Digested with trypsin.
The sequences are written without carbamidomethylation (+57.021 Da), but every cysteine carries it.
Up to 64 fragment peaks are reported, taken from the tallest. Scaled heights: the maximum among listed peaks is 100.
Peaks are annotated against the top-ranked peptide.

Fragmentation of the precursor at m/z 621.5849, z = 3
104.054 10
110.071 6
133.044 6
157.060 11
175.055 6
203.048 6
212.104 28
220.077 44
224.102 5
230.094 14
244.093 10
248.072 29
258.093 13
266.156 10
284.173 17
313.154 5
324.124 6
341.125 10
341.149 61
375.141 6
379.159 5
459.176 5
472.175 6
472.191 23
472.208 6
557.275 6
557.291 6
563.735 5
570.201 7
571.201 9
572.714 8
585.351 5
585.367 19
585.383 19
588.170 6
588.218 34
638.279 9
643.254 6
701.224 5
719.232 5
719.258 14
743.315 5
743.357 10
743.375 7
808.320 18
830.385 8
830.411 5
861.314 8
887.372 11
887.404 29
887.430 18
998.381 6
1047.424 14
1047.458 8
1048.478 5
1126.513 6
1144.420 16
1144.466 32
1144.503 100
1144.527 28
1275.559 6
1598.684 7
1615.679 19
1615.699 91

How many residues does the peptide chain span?
Length: 16 residues.

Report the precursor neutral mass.
In daltons, 1861.733, from (m/z − 1.00728) × 3.

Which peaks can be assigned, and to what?
y2	284.173
y4	557.291
y6	743.357
y7	830.385
y8	887.404
y9	1047.424
y10	1144.503
y11	1275.559
y11^2+	638.279
y14	1615.679
y14^2+	808.320
b2	248.072
b4	459.176
b5	588.218
b6	719.258
y10-H2O	1126.513
y10-H2O^2+	563.735
y14-NH3	1598.684
b5-H2O	570.201
b5-NH3	571.201
b6-H2O	701.224
a1	133.044
a2	220.077
int. PN	212.104
int. PC-CO	230.094
int. NE	244.093
int. PC	258.093
int. PNE	341.149
int. NEM	375.141
int. PNEM	472.191
Imm-M	104.054
Imm-H	110.071

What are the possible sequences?
CSPNEMPCGSGECIHK
Confidence in the match: very strong, 99%
Not ruled out: none in contention

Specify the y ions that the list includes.
y2, y4, y6, y7, y8, y9, y10, y11 and y14.

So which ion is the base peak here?
You are looking at y10 at m/z 1144.503, which corresponds to the last 10 residues (PCGSGECIHK), charge 1+.

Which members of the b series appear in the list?
b2, b4, b5 and b6.

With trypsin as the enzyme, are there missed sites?
None.